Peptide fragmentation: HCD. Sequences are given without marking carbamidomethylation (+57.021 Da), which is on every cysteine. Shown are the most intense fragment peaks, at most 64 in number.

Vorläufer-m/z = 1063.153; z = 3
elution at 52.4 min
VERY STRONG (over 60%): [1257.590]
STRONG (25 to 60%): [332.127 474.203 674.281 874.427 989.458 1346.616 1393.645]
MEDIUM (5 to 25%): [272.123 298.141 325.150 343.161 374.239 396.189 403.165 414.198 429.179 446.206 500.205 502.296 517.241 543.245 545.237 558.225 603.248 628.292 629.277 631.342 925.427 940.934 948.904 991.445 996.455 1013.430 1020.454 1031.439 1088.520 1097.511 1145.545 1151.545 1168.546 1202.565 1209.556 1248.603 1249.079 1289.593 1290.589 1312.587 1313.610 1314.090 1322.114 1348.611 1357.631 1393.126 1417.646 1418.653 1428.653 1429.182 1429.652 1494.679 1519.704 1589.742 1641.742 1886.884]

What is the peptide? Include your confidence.
AMEAAAEPDASEKPAEATAGSGGVN[+0.9840]GGEEQGLGK
ID confidence: 99%

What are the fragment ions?
272.123 EAA internal
298.141 AEP internal
332.127 b3
343.161 EAAA internal
374.239 y4
403.165 b4
446.206 a5
474.203 b5
502.296 y5
517.241 a6
545.237 b6
628.292 PDASEK internal
631.342 y6
674.281 b7
874.427 y9
940.934 b20-H2O^2
989.458 y10
1013.430 b22-NH3^2
1088.520 y11
1145.545 y12
1151.545 y25^2
1202.565 y13
1249.079 y27-NH3^2
1257.590 y27^2
1289.593 y14
1290.589 y14 M+1
1313.610 y28-NH3^2
1322.114 y28^2
1346.616 y15
1348.611 y29-H2O^2
1357.631 y29^2
1393.126 y30^2
1417.646 y16
1418.653 y16 M+1
1428.653 y31^2
1589.742 y18
1886.884 y21

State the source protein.
Heterogeneous nuclear ribonucleoprotein U-like protein 2 (HNRNPUL2, Q1KMD3), residues 118 to 151.

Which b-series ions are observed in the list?
b3, b4, b5, b6 and b7.

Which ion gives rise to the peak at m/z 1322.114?
Peak m/z 1322.114 -> y28^2: the last 28 residues (EPDASEKPAEATAGSGGVNGGEEQGLGK), charge 2+.